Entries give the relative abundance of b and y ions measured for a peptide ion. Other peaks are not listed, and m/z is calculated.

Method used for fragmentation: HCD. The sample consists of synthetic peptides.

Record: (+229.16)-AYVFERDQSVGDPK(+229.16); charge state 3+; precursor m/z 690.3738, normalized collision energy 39
- 473.328: 100 = y2
- 798.896: 39 = b12^2
- 563.339: 12 = b3
- 376.276: 11 = y1
- 301.207: 10 = b1
- 464.271: 10 = b2
- 555.793: 8 = b7^2
- 710.407: 7 = b4
- 839.450: 5 = b5
- 645.377: 4 = y4
- 237.168: 2 = y2^2
- 498.279: 2 = b6^2
- 615.836: 2 = y9^2
- 619.822: 2 = b8^2
- 663.338: 2 = b9^2
- 741.383: 2 = b11^2
- 831.477: 2 = y6
- 753.891: 1 = y11^2
- 884.957: 1 = y13^2
- 1596.786: 1 = b12

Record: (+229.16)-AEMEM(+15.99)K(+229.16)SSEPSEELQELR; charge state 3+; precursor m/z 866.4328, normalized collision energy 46
- 175.119: 100 = y1
- 288.203: 91 = y2
- 430.250: 90 = b2
- 301.207: 65 = b1
- 1100.558: 44 = y9
- 658.388: 34 = y5
- 787.431: 24 = y6
- 561.290: 21 = b3
- 690.333: 21 = b4
- 545.304: 14 = y4
- 417.246: 9 = y3
- 1316.633: 8 = y11
- 1403.665: 8 = y12
- 1003.505: 7 = y8
- 916.473: 6 = y7
- 1229.601: 5 = y10
- 880.965: 3 = y13^2

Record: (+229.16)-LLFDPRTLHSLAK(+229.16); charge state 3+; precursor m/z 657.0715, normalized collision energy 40
- 626.390: 100 = y9^2
- 718.434: 68 = b4
- 343.254: 23 = b1
- 456.338: 16 = b2
- 647.429: 15 = y4
- 376.276: 12 = y1
- 603.407: 9 = b3
- 784.488: 8 = y5
- 447.313: 7 = y2
- 998.620: 4 = y7
- 897.572: 3 = y6
- 392.748: 2 = y5^2
- 577.864: 1 = y8^2

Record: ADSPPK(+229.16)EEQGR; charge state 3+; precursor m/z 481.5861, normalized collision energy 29
- 536.801: 100 = y7^2
- 585.327: 45 = y8^2
- 628.843: 35 = y9^2
- 488.275: 12 = y6^2
- 187.071: 11 = b2
- 618.284: 7 = y5
- 686.357: 7 = y10^2
- 489.242: 6 = y4
- 274.103: 5 = b3
- 360.199: 4 = y3
- 175.119: 2 = y1
- 232.140: 1 = y2
- 371.156: 1 = b4

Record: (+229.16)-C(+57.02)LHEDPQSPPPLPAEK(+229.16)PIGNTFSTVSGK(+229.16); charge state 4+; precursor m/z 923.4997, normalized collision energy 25
- 832.481: 100 = y20^3
- 1199.691: 27 = y19^2
- 884.413: 25 = b5
- 1046.096: 22 = y16^2
- 1196.557: 22 = b8
- 598.782: 20 = b8^2
- 1248.217: 20 = y20^2
- 800.130: 16 = y19^3
- 1151.165: 15 = y18^2
- 555.266: 14 = b7^2
- 442.710: 12 = b5^2
- 647.308: 12 = b9^2
- 520.329: 8 = y3
- 861.491: 8 = y21^3
- 936.528: 8 = y23^3
- 1109.525: 7 = b7
- 1291.733: 6 = y21^2
- 433.297: 4 = y2
- 695.835: 4 = b10^2
- 767.779: 4 = y18^3
- 769.386: 4 = b4
- 491.237: 2 = b6^2
- 619.398: 2 = y4
- 640.344: 2 = b3
- 697.733: 2 = y16^3
- 807.477: 2 = y6
- 897.530: 2 = y13^2
- 1102.638: 2 = y17^2
- 720.445: 1 = y5
- 1436.795: 1 = y12

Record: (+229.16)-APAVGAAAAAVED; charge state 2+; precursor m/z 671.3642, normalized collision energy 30
- 696.424: 100 = b6
- 767.461: 82 = b7
- 263.087: 73 = y2
- 909.536: 73 = b9
- 838.498: 64 = b8
- 625.387: 55 = b5
- 980.573: 55 = b10
- 301.207: 45 = b1
- 362.156: 45 = y3
- 568.366: 45 = b4
- 134.045: 27 = y1